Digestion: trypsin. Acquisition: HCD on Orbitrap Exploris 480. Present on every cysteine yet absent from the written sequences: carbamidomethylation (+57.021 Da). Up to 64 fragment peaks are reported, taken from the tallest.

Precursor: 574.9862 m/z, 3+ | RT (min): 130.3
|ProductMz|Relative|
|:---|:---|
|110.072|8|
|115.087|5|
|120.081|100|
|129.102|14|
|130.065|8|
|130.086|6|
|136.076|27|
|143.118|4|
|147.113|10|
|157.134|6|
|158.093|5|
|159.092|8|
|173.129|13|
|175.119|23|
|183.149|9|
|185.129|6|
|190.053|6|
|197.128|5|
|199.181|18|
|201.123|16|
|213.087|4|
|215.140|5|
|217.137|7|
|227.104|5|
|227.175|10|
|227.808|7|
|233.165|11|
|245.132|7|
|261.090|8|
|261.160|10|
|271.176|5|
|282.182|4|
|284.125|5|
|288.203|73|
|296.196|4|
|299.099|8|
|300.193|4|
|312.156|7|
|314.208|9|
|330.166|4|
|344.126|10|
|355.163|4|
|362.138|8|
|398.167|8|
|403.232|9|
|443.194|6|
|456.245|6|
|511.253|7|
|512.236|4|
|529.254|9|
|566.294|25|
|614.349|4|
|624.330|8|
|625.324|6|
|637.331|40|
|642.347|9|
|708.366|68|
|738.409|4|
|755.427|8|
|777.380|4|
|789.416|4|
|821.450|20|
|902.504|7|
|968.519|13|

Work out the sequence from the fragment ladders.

Precursor: m/z 574.9862; charge: 3+; neutral mass: 1721.937 Da.

y ions in order from the C-terminus, measured from water plus a proton (19.018):
y1 175.119: +156.101 = R
y2 288.203: +113.084 = L/I
y3 403.232: +115.029 = D
y4 566.294: +163.062 = Y
y5 637.331: +71.037 = A
y6 708.366: +71.035 = A
y7 821.450: +113.084 = L/I
y8 968.519: +147.069 = F
What is left from the last y ion to MH+: 754.43 = a gap (residues unknown)

We read the b series from the N-terminus, starting from a proton (1.007):
b2 227.175: +226.168 = a gap consistent with L/I + L/I
b4 456.245: +229.070 = a gap that may be D + N (this step gives no order)
b6 642.347: +186.102 = a gap that may be S + V (this step gives no order)
b7 755.427: +113.080 = L/I
b8 902.504: +147.077 = F

Together the steps give [gap 226.168][gap 229.070][gap 186.102]LFLAAYDLR, with each open stretch written as its mass. Leu and Ile weigh the same, so both are written L.

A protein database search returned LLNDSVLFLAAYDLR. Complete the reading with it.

LL weighs 226.168, for the gap of 226.168.
ND weighs 229.070, for the gap of 229.070.
SV weighs 186.100, for the gap of 186.102.
The whole peptide comes to 1721.935 Da, against 1721.937 measured.

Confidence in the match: 99%
Identified fragments:
120.081	immonium F
136.076	immonium Y
157.134	int. LA-CO
158.093	y1-NH3
175.119	y1
185.129	int. LA
199.181	a2
227.175	b2
233.165	int. LF-CO
261.160	int. LF
271.176	y2-NH3
282.182	int. SVL-H2O
288.203	y2
300.193	int. SVL
403.232	y3
456.245	b4
566.294	y4
614.349	a6
624.330	b6-H2O
625.324	b6-NH3
637.331	y5
642.347	b6
708.366	y6
738.409	b7-NH3
755.427	b7
821.450	y7
902.504	b8
968.519	y8